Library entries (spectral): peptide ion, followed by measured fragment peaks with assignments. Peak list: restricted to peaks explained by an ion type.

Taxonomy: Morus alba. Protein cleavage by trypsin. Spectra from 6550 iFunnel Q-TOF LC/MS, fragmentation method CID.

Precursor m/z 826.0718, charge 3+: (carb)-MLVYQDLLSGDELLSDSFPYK
m/z 70.064, Int. 10 (imm P)
m/z 72.079, Int. 13 (imm V)
m/z 86.095, Int. 100 (imm L/I)
m/z 104.051, Int. 16 (imm M)
m/z 136.074, Int. 24 (imm Y)
m/z 147.111, Int. 8 (y1)
m/z 175.053, Int. 65 (b1)
m/z 201.120, Int. 12 (internal-LS)
m/z 245.075, Int. 6 (internal-DE)
m/z 288.133, Int. 48 (b2)
m/z 292.125, Int. 6 (internal-YQ)
m/z 310.181, Int. 11 (y2)
m/z 359.206, Int. 7 (a3)
m/z 387.202, Int. 48 (b3)
m/z 407.154, Int. 21 (internal-YQD)
m/z 407.226, Int. 17 (y3)
m/z 415.176, Int. 9 (internal-GDEL)
m/z 520.236, Int. 13 (internal-YQDL)
m/z 554.295, Int. 13 (y4)
m/z 641.321, Int. 8 (y5)
m/z 756.343, Int. 9 (y6)
m/z 843.387, Int. 26 (y7)
m/z 938.459, Int. 6 (y8-H2O)
m/z 956.463, Int. 11 (y8)
m/z 1045.510, Int. 7 (y18²⁺)
m/z 1069.565, Int. 6 (y9)
m/z 1457.664, Int. 8 (y13)
Match confidence: 0.90